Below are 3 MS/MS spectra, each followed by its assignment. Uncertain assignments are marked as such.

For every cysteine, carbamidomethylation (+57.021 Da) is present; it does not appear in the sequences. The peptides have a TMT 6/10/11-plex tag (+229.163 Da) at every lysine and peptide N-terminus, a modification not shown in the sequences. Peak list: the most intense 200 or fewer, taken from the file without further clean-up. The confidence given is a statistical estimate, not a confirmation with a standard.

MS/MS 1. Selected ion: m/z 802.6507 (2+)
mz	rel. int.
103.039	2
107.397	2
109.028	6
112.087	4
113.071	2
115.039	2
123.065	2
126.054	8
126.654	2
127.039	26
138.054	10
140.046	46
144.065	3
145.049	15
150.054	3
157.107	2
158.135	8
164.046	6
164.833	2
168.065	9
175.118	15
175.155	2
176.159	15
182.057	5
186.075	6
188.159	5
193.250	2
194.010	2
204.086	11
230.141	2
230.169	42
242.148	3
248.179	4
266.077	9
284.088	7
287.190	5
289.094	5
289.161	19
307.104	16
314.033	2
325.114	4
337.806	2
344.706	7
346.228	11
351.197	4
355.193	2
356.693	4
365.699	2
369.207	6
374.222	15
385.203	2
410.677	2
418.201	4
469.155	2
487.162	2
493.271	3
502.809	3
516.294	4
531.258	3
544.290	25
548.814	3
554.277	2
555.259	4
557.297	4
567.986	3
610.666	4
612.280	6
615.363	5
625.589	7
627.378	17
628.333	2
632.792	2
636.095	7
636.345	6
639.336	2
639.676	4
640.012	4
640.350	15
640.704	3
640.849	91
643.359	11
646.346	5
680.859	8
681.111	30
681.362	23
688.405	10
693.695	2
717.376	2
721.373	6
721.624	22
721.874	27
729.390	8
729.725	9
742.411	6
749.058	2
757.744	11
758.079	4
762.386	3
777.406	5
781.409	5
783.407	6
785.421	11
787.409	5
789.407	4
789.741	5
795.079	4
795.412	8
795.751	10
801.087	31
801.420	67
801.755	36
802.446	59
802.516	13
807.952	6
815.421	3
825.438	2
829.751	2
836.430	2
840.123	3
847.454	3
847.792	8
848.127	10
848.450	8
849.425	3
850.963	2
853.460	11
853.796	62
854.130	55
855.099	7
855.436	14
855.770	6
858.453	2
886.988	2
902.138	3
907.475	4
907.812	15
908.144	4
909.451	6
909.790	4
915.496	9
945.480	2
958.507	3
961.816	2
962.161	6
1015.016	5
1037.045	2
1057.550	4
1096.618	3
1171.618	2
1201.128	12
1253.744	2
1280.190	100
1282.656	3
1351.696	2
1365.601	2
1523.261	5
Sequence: unidentified

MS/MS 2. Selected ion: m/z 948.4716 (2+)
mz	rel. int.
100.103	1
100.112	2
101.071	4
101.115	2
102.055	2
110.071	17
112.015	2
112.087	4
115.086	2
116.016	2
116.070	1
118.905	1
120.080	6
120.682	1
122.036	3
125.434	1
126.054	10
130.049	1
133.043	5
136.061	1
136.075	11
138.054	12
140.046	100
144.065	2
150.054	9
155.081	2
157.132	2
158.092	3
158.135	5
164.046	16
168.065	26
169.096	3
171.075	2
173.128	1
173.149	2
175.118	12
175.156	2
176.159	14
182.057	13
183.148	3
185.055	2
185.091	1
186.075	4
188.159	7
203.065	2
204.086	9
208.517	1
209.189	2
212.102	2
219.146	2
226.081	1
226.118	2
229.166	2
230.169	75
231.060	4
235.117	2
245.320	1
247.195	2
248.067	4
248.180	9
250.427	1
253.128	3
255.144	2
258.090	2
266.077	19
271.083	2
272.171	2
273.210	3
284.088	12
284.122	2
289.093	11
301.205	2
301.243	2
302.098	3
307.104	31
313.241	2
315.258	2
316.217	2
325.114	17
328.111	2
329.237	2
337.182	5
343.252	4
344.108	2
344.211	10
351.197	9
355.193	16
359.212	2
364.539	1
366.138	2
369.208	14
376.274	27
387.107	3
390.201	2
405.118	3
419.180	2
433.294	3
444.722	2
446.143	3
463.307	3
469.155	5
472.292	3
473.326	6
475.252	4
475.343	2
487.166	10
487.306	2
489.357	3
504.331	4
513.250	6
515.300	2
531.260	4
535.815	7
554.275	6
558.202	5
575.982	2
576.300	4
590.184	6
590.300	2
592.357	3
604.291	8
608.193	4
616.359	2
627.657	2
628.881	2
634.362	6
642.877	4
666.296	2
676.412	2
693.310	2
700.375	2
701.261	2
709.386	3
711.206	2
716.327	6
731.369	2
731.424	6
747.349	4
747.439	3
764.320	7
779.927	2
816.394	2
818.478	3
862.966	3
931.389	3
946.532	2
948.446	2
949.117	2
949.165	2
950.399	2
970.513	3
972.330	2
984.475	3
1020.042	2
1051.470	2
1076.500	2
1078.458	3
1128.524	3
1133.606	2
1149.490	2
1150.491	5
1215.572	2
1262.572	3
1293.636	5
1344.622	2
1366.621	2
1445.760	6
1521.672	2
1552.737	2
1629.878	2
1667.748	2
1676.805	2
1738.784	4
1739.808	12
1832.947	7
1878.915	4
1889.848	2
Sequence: NMECWQAIEEK (prob. 90%)
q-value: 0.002
Order taken from the database: none
Assigned peaks: immonium Q = 101.071, immonium E = 102.055, immonium C(cam) = 133.043, cleaved tag = 230.169, a1 = 316.217, b1 = 344.211, y1 = 376.274, b2 = 475.252, y2-H2O = 487.306, a3 = 576.300, b3 = 604.291, y3 = 634.362, y4 = 747.439, b4 = 764.320, y5 = 818.478, y6 = 946.532, b5 = 950.399, b6 = 1078.458, b7 = 1149.490, b8 = 1262.572, y10 = 1552.737

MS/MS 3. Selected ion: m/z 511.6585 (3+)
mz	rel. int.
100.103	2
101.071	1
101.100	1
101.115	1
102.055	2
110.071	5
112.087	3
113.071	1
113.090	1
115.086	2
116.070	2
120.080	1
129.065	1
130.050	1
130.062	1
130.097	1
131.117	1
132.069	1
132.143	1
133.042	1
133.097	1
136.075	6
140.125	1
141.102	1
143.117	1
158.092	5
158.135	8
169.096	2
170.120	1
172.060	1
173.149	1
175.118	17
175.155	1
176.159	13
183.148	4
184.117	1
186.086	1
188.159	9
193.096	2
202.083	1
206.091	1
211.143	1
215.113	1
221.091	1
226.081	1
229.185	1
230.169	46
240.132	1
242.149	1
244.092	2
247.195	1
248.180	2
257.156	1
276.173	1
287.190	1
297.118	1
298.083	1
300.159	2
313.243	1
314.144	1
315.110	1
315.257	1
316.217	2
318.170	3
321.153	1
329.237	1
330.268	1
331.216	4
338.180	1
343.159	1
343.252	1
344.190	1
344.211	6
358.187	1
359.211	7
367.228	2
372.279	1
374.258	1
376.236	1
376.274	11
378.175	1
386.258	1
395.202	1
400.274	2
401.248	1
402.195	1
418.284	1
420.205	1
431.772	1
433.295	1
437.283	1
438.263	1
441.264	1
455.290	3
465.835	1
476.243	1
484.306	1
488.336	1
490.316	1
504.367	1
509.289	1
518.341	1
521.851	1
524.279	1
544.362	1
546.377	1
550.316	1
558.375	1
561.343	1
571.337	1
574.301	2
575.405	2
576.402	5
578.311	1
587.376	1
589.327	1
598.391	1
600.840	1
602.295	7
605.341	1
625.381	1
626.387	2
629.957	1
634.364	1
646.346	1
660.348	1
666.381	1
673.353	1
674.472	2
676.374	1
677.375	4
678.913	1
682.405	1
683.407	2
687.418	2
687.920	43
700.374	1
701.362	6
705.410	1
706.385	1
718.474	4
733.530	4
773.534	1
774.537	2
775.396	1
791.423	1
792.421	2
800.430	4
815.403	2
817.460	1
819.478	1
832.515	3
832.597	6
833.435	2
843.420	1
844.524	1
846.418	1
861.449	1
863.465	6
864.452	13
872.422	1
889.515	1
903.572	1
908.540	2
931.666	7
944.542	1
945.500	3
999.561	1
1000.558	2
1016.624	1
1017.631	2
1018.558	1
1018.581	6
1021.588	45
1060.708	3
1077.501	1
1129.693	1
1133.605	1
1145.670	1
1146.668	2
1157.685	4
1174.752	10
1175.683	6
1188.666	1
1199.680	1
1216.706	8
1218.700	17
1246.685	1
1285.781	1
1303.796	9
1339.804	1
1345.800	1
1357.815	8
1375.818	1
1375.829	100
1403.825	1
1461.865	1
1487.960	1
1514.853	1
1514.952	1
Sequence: ENEVVKK (prob. 90%)
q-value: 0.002
Order taken from the database: none
Assigned peaks: immonium E = 102.055, cleaved tag = 230.169, a1 = 331.216, b1 = 359.211, y1 = 376.274, y5-H2O 2+ = 521.851, a3 = 574.301, b3 = 602.295, b4 = 701.362, y2 = 733.530, b5 = 800.430, y3 = 832.597, y4 = 931.666, y5 = 1060.708, a6 = 1129.693, b6 = 1157.685, y6 = 1174.752

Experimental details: The sample originates from Nematostella vectensis. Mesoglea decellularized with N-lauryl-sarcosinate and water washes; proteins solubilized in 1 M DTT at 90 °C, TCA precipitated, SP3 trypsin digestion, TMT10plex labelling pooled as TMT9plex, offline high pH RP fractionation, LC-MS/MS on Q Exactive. Sample details: material: decellularized mesoglea (extracellular matrix). The peptides result from digestion with trypsin. Instrument = Q Exactive.